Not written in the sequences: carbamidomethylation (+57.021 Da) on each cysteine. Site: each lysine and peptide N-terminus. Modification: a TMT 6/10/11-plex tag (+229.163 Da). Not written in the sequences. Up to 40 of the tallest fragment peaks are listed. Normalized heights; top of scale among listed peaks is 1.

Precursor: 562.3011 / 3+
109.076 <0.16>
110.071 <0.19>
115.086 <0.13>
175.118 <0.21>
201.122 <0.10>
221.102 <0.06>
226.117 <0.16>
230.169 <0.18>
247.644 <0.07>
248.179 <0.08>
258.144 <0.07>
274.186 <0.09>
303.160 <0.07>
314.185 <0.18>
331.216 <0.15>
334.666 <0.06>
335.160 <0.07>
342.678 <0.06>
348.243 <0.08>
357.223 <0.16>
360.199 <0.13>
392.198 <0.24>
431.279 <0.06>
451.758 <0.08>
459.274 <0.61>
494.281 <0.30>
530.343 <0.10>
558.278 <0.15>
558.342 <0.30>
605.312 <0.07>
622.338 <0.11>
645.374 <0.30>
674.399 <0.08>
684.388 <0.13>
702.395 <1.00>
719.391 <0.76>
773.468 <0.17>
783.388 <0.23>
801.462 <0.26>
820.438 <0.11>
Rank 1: TQVSGVTPQHM[+15.9949]VR
ID confidence: 99%
Modified residues: oxidation on M11 | Chemical formula: C68[13C]4H122N21[15N]O22S | Theoretical neutral mass: 1683.8929 Da | Precursor mass error: -6.8 ppm | Share of listed intensity explained: 85% | Bond coverage: 10 of 12 | From protein: Interferon-stimulated gene 20 kDa protein (Isg20, Q9JL16) | Location: 54-66 | Species: Mus musculus
Fragment assignments: 110.071 (immonium H); 175.118 (y(1)); 201.122 (VT internal); 226.117 (PQ internal); 230.169 (tag ion); 258.144 (GVT internal); 274.186 (y(2)); 331.216 (b(1)); 335.160 (y(5)-NH3++); 357.223 (y(3)-CH4SO); 360.199 (y(6)-CH4SO++); 392.198 (y(6)++); 431.279 (a(2)); 459.274 (b(2)); 494.281 (y(4)-CH4SO); 530.343 (a(3)); 558.278 (y(4)); 558.342 (b(3)); 622.338 (y(5)-CH4SO); 645.374 (b(4)); 674.399 (a(5)); 684.388 (b(5)-H2O); 702.395 (b(5)); 719.391 (y(6)-CH4SO); 773.468 (a(6)); 783.388 (y(6)); 801.462 (b(6)); 820.438 (y(7)-CH4SO)

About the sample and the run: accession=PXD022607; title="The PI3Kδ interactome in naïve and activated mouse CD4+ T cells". Origin (species): Mus musculus. Conditions of this sample: material: CD4+ T cell blasts; extract: streptavidin affinity purification; mixed: p110δ-AviTag vs control pull-down, unstimulated vs TCR-stimulated. The proteins were cleaved with trypsin. Measured on Q Exactive Plus (HCD).